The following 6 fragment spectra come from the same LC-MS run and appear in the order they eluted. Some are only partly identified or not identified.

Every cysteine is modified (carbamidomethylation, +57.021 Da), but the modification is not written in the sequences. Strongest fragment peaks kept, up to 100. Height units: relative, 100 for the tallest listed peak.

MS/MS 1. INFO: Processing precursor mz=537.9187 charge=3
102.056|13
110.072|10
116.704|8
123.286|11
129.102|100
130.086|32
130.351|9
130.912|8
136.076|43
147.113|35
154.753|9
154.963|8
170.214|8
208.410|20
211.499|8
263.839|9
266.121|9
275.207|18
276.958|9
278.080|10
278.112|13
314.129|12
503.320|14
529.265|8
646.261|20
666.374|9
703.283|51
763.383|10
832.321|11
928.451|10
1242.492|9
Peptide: (carb)-MRAEDGENYDIKK [0.90]
Monoisotopic mass: 1610.7359 Da
Order not shown by the fragments: M1-E4, D10-I11
Assigned peaks:
129.10,y(1)-H2O
703.28,b(6)
136.08,immonium Y
147.11,y(1)
130.09,y(1)-NH3
646.26,b(5)
275.21,y(2)
503.32,y(4)
278.11,NY internal
102.06,immonium E
314.13,b(2)-NH3
832.32,b(7)
266.12,b(4)^2
666.37,y(5)

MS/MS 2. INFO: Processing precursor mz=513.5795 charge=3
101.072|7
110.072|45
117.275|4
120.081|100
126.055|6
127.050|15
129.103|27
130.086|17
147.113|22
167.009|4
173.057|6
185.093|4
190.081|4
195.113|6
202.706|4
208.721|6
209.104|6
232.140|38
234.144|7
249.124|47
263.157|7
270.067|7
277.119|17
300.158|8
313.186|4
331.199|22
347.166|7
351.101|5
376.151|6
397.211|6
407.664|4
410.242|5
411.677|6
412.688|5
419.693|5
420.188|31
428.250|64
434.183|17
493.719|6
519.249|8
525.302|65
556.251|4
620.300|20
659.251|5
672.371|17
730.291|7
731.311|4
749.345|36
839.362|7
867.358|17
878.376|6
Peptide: GN(deam)QDKDAHFPPPSK [0.95]
Monoisotopic mass: 1537.7161 Da
Order not shown by the fragments: G1-N2, Q3-H8
Assigned peaks:
120.08,immonium F
525.30,y(5)
428.25,y(4)
110.07,immonium H
129.10,y(1)-H2O
147.11,y(1)
331.20,y(3)
130.09,y(1)-NH3
672.37,y(6)
867.36,b(8)
434.18,b(8)^2
263.16,y(5)^2
839.36,a(8)
234.14,y(2)
101.07,immonium Q
195.11,PP internal
173.06,b(2)
209.10,AH internal
410.24,y(4)-H2O
313.19,y(3)-H2O
185.09,PS internal

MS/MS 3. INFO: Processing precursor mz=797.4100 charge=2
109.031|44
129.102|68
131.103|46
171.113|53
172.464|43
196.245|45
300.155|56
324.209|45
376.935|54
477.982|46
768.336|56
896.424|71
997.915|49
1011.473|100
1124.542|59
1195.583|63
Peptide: VAEVALDKGCSQFR(me) [0.60]; else VAEVALDK(me)GCSQFR [0.25]
Assigned peaks (top candidate):
1011.47,y(8)
896.42,y(7)
1195.58,y(10)
1124.54,y(9)
300.16,b(3)
768.34,y(6)
171.11,b(2)

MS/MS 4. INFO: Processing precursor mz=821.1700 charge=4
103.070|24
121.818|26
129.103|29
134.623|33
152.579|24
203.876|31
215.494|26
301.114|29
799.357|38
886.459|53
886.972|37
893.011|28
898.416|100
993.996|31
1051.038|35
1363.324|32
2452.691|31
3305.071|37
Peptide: AGLQEGDQVLAVN(deam)DVDFQDIEHSKAVEILK [0.45]; else AGLQEGDQVLAVNDVDFQ(deam)DIEHSKAVEILK [0.05]; else AGLQEGDQVLAVNDVDFQDIEHSKAVEILK as its M+1 isotope [0.05]
Assigned peaks (top candidate):
898.42,b(9)
886.46,y(15)^2
799.36,b(8)
1051.04,y(18)^2
301.11,GDQ internal
129.10,y(1)-H2O

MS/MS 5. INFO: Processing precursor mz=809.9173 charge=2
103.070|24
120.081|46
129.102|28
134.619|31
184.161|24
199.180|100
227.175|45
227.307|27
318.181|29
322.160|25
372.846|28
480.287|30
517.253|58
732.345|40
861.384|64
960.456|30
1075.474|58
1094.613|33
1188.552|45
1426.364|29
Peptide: LLGFLDVENTPCAR(me) [0.85]
Monoisotopic mass: 1617.8185 Da
Order not shown by the fragments: G3-F4, N9-T10, P11-R14
Assigned peaks:
199.18,a(2)
861.38,y(7)
1075.47,y(9)
517.25,y(4)
120.08,immonium F
227.18,b(2)
1188.55,y(10)
732.35,y(6)
960.46,y(8)
318.18,LGF internal

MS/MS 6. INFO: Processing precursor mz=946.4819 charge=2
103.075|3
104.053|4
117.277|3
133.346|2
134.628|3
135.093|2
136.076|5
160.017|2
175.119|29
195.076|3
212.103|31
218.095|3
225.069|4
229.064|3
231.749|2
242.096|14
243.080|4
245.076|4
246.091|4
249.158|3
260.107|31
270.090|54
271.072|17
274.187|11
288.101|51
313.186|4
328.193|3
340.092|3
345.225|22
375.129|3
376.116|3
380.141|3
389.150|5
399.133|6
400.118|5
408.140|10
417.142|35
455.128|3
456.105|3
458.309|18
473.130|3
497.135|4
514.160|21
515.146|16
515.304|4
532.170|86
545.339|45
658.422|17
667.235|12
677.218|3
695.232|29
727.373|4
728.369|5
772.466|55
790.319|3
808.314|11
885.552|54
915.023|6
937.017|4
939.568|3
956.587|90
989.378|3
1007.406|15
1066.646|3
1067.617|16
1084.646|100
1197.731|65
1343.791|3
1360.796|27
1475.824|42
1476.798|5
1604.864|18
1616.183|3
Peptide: (ac)-NMEDYLQALNISLAVR [0.30]
Assigned peaks:
1084.65,y(10)
956.59,y(9)
532.17,b(4)
1197.73,y(11)
772.47,y(7)
885.55,y(8)
270.09,b(2)-H2O
288.10,b(2)
545.34,y(5)
1475.82,y(13)
417.14,b(3)
260.11,a(2)
175.12,y(1)
695.23,b(5)
1360.80,y(12)
345.23,y(3)
514.16,b(4)-H2O
458.31,y(4)
1604.86,y(14)
658.42,y(6)
271.07,b(2)-NH3
515.15,b(4)-NH3
1067.62,y(10)-NH3
1007.41,b(8)
667.24,a(5)
808.31,b(6)
274.19,y(2)
408.14,EDY internal
399.13,b(3)-H2O
389.15,a(3)
136.08,immonium Y
400.12,b(3)-NH3
245.08,ED internal
104.05,immonium M
313.19,LQA internal
677.22,b(5)-H2O
376.12,MED internal
1066.65,y(10)-H2O
939.57,y(9)-NH3
328.19,y(3)-NH3

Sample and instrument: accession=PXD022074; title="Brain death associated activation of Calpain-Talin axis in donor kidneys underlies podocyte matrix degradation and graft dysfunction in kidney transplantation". Sample origin: Homo sapiens. Sample details: run type: fraction series; material: kidney cortex biopsy, pooled; fraction: gel slice 22. Proteins were proteolysed with trypsin. The spectra were recorded on Q Exactive HF.